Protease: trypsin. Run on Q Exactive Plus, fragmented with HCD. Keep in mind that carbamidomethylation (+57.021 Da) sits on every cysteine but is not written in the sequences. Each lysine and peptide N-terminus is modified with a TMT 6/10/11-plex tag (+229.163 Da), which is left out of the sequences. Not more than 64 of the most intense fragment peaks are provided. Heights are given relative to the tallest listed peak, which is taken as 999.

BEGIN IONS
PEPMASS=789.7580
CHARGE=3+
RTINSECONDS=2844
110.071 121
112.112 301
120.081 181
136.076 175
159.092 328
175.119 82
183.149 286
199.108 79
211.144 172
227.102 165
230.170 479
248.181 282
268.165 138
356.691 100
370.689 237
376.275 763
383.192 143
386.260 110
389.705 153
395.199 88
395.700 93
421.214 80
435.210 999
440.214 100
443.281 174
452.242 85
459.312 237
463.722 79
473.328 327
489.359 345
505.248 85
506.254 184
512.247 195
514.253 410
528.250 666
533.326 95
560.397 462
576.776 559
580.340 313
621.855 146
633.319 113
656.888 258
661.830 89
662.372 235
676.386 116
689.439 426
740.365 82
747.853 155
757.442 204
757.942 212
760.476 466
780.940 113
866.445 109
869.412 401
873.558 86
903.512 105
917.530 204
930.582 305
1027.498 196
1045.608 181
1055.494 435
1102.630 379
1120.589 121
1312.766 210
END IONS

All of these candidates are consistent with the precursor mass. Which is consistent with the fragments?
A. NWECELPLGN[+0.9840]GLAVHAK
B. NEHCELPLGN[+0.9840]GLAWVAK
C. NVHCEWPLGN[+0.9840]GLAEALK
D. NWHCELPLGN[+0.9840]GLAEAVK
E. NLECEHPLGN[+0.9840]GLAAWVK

It's C: NVHCEWPLGN[+0.9840]GLAEALK. Ion types: b and y; matched: 1 for A, 1 for B, 23 for C, 1 for D and 1 for E.

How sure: 0.99
Peak identities: 435.210 = b5++ | 376.275 = y1 | 528.250 = b6++ | 576.776 = b7++ | 230.170 = intact tag | 760.476 = y5 | 560.397 = y3 | 1055.494 = b6 | 689.439 = y4 | 869.412 = b5 | 1102.630 = y9 | 489.359 = y2 | 159.092 = imm. W | 580.340 = b3 | 930.582 = y7 | 183.149 = int(PL-CO) | 656.888 = y11++ | 370.689 = b4++ | 1312.766 = y11 | 1027.498 = a6 | 1045.608 = y8 | 443.281 = b2 | 211.144 = int(PL) | 747.853 = b11++ | 383.192 = int(PLGN[+0.9840]) | 268.165 = int(PLG) | 110.071 = imm. H | 633.319 = b8++ | 440.214 = int(PLGN[+0.9840]G) | 661.830 = b9++ | 873.558 = y6 | 740.365 = b4